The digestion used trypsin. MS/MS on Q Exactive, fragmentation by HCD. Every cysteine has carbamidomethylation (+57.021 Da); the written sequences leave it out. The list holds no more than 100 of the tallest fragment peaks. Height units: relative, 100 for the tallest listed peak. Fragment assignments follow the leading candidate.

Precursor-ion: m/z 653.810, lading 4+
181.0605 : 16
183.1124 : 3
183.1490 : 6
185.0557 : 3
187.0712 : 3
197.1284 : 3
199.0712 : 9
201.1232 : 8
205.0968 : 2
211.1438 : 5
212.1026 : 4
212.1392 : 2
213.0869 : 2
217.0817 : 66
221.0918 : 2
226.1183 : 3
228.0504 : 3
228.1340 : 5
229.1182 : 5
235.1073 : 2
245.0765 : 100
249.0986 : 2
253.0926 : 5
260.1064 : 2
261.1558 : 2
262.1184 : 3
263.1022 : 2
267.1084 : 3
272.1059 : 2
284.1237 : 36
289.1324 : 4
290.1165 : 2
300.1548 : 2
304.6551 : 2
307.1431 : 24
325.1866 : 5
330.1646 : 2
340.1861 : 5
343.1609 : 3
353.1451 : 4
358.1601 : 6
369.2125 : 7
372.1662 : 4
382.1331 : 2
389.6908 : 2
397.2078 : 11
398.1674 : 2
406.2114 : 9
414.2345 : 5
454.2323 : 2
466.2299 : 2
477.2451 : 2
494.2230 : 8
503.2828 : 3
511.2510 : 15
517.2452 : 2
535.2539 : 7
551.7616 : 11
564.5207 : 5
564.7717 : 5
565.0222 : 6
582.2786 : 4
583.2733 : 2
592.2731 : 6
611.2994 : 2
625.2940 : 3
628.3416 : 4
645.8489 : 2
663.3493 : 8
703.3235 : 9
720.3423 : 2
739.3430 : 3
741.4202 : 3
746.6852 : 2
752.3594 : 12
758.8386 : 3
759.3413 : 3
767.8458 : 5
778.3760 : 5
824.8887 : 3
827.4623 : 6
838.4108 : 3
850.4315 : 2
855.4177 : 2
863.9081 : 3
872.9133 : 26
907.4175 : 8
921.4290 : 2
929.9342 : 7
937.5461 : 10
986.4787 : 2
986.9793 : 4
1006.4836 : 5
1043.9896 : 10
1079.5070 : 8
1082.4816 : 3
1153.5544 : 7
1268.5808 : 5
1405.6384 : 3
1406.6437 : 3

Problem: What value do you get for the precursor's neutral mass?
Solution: 2611.211 Da, where the mass equals 4 times (m/z − 1.00728).

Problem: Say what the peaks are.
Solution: 307.1431 -> y2, 406.2114 -> y3, 535.2539 -> y4, 663.3493 -> y5, 778.3760 -> y6, 389.6908 -> y6++, 907.4175 -> y7, 1006.4836 -> y8, 1153.5544 -> y9, 1268.5808 -> y10, 1405.6384 -> y11, 703.3235 -> y11++, 767.8458 -> y12++, 872.9133 -> y14++, 582.2786 -> y14+++, 929.9342 -> y15++, 986.4787 -> y16++, 1043.9896 -> y17++, 1079.5070 -> y18++, 752.3594 -> y19+++, 564.5207 -> y19++++, 245.0765 -> b2, 358.1601 -> b3, 289.1324 -> y2-H2O, 290.1165 -> y2-NH3, 517.2452 -> y4-H2O, 758.8386 -> y12-H2O++, 863.9081 -> y14-H2O++, 921.4290 -> y15-NH3++, 217.0817 -> a2, 330.1646 -> a3, 183.1490 -> int. LP-CO, 187.0712 -> int. AD, 201.1232 -> int. DL-CO, 211.1438 -> int. LP, 212.1026 -> int. NP, 228.1340 -> int. LN, 229.1182 -> int. DL, 235.1073 -> int. DF-CO, 249.0986 -> int. EH-H2O, 253.0926 -> int. HD, 260.1064 -> int. VC, 263.1022 -> int. DF, 267.1084 -> int. EH, 284.1237 -> int. PAD, 300.1548 -> int. ADL, 325.1866 -> int. LNP, 340.1861 -> int. ELP, 343.1609 -> int. DLN, 382.1331 -> int. EHD, 397.2078 -> int. LPAD, 454.2323 -> int. NPLE, 477.2451 -> int. PLEH, 511.2510 -> int. PADLN, 592.2731 -> int. PLEHD, 739.3430 -> int. PLEHDF, 564.7717 -> y19++++ iso1, 565.0222 -> y19++++ iso2, 759.3413 -> y12-H2O++ iso1, 986.9793 -> y16++ iso1, 1406.6437 -> y11 iso1

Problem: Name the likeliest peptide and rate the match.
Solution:
1. DELPADLNPLEHDFVEDKEVCK (prob. 99%)